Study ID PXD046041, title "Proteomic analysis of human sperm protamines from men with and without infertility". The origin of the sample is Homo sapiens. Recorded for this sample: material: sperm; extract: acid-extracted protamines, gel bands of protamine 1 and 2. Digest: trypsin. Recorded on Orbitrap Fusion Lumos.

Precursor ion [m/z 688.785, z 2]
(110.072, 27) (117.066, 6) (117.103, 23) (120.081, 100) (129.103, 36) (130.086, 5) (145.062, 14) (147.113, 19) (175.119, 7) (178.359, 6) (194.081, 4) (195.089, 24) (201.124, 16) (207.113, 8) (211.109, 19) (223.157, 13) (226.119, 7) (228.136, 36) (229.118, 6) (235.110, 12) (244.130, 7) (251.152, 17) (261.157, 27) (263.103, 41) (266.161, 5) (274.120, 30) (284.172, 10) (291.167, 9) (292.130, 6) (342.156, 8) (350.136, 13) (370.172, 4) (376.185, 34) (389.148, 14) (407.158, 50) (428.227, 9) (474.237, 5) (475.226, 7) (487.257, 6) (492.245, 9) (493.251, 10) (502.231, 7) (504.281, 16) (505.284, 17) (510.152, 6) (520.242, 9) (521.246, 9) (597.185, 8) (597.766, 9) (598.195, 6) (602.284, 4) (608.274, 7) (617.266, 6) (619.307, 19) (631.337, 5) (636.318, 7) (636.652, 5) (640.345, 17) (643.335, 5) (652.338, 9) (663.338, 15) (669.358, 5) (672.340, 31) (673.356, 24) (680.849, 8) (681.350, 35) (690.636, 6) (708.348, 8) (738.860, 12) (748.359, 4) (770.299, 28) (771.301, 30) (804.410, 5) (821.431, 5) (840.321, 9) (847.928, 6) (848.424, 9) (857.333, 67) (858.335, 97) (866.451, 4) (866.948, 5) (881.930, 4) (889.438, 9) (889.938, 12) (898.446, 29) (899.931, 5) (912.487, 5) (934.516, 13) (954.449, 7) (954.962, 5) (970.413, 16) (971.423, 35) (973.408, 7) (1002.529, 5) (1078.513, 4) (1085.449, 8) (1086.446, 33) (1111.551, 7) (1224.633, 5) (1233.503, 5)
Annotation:
147.113	y1
261.157	y2
376.185	y3
504.281	y4
619.307	y5
770.299	y6
857.333	y7
970.413	y8
1085.449	y9
145.062	b2
292.130	b3
407.158	b4
520.242	b5
129.103	y1-H2O
130.086	y1-NH3
244.130	y2-NH3
487.257	y4-NH3
602.284	y5-NH3
274.120	b3-H2O
389.148	b4-H2O
502.231	b5-H2O
117.066	a2
492.245	a5
350.136	internal SFD
510.152	internal C[+47.9847]DKD
120.081	Imm-F
Interpretation: GSFDISC[+47.9847]DKDNK, 90%
Modifications: trioxidation on C7
Formula: C54H85N15O25S
Theoretical neutral mass: 1375.5562 Da
Bond coverage: 10 of 11
Source protein: Cathelicidin antimicrobial peptide (CAMP, P49913)
Taxon: Homo sapiens